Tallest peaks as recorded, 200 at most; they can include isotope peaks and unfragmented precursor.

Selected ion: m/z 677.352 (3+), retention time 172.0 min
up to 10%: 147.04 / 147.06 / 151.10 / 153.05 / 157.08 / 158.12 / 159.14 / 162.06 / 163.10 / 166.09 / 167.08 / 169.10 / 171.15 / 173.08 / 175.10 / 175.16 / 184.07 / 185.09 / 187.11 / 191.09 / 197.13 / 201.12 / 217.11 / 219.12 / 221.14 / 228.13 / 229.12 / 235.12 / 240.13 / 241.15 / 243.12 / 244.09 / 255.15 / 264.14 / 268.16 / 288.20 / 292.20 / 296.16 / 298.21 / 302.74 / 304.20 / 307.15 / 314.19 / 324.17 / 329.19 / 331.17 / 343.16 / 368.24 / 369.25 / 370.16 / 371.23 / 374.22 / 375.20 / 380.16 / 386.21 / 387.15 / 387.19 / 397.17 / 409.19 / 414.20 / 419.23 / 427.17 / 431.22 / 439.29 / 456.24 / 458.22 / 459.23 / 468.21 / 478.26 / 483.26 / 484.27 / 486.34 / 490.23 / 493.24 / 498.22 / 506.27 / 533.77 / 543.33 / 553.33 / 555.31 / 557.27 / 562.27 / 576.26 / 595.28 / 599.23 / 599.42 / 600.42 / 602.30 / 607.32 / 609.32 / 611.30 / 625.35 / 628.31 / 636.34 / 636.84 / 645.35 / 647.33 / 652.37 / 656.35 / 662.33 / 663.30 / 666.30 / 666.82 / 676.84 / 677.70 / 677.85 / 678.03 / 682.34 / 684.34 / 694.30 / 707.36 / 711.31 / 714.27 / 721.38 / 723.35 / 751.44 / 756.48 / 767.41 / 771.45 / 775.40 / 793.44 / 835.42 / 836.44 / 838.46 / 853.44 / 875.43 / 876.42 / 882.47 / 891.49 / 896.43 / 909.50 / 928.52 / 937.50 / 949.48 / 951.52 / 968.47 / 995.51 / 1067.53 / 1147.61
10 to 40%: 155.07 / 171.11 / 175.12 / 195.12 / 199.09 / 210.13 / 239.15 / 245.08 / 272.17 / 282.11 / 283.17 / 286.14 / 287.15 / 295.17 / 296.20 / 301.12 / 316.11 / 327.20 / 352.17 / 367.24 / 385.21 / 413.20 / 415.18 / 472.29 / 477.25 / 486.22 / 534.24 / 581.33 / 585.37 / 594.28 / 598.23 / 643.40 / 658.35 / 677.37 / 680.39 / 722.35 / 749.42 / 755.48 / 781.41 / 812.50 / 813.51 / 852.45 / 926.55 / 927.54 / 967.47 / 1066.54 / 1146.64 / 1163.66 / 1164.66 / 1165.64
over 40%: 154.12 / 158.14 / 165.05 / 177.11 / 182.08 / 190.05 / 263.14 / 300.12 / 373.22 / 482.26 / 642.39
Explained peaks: 171.11 b2 | 182.08 y1 | 286.14 b3 | 295.17 y2 | 397.17 b4-H2O | 415.18 b4 | 458.22 a5 | 468.21 b5-H2O | 486.22 b5 | 533.77 b10²⁺ | 576.26 y5-H2O | 594.28 y5 | 595.28 y5 13C | 707.36 y6 | 767.41 b15²⁺ | 781.41 b7 | 835.42 b8-NH3 | 852.45 b8 | 853.44 b8 13C | 967.47 b9 | 968.47 b9 13C | 1066.54 b10
Leading candidate: AVDEAPK(but)ADVVSALPSDLY
Assignment confidence: low
Neutral mass: 2029.034 Da

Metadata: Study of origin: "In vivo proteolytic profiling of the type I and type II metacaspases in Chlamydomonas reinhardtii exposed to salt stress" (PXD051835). The material is from Chlamydomonas reinhardtii. Conditions of this sample: material: cells; extract: N-terminal peptides enriched by strong cation exchange; mix: wild type (light label) and metacaspase mutant (heavy label). Proteins were subjected to digestion with trypsin. Data were collected with HCD fragmentation on Q Exactive HF.